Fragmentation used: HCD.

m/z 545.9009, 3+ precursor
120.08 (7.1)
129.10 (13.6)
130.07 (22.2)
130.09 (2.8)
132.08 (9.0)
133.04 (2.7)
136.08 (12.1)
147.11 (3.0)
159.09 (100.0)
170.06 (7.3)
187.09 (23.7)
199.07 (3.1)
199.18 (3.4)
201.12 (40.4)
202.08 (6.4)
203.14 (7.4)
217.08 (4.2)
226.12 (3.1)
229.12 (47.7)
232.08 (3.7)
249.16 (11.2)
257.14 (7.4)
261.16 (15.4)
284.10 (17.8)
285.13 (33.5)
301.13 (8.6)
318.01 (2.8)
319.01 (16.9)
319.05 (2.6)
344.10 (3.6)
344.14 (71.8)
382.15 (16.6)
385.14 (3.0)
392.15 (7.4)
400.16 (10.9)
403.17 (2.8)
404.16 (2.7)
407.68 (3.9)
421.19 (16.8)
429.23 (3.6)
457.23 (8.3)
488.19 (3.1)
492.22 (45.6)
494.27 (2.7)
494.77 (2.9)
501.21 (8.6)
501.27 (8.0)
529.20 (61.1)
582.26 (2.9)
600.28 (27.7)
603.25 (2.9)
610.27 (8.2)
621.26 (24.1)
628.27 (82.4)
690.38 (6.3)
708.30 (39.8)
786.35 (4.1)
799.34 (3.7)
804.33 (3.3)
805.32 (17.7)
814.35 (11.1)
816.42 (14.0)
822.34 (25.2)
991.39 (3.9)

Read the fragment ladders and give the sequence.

The precursor ion (m/z 545.9009, charge 3+) has a neutral mass of 1634.681 Da.

The y-ion series, read from the C-terminus, with a start of 19.018 (water plus a proton):
y1 147.11: +128.09 = K
y2 261.16: +114.05 = N
y3 421.19: +160.03 = C(+57.02)
y4 492.22: +71.03 = A
y5 621.26: +129.04 = E
y6 708.30: +87.04 = S
y7 822.34: +114.04 = N
Step from the last y ion to MH+: 813.35 = an open gap

b series, read from the N-terminus, starting from a proton (1.007):
b2 285.13: +284.12 = maybe F + H; order not shown
b3 400.16: +115.03 = D
b4 529.20: +129.04 = E
b5 628.27: +99.07 = V
b6 814.35: +186.08 = W

These steps get as far as {284.12}DEVWNSEAC[Carbamidomethyl]NK, leaving the gaps open.

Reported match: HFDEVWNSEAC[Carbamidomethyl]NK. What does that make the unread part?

HF accounts for the 284.12 gap (calc. 284.127).
Its calculated mass is 1634.678 Da, and the precursor gives 1634.681.

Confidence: secure
Peaks accounted for:
159.09	immonium W
628.27	b5+
344.14	internal-DEV
529.20	b4+
229.12	internal-EV
492.22	y4+
201.12	internal-EV-CO
708.30	y6+
285.13	b2+
600.28	a5+
822.34	y7+
621.26	y5+
805.32	y7-NH3+
421.19	y3+
382.15	b3-H2O+
261.16	y2+
129.10	y1-H2O+
814.35	b6+
400.16	b3+
301.13	internal-WN
501.21	a4+
610.27	b5-H2O+
257.14	a2+
392.15	internal-FDE
120.08	immonium F
202.08	internal-NS
217.08	internal-SE
407.68	b6++
991.39	y8-NH3+
232.08	internal-AC[Carbamidomethyl]
804.33	y7-H2O+
199.07	internal-SE-H2O
147.11	y1+
603.25	y5-H2O+
130.09	y1-NH3+
133.04	immonium C(cam)
404.16	y3-NH3+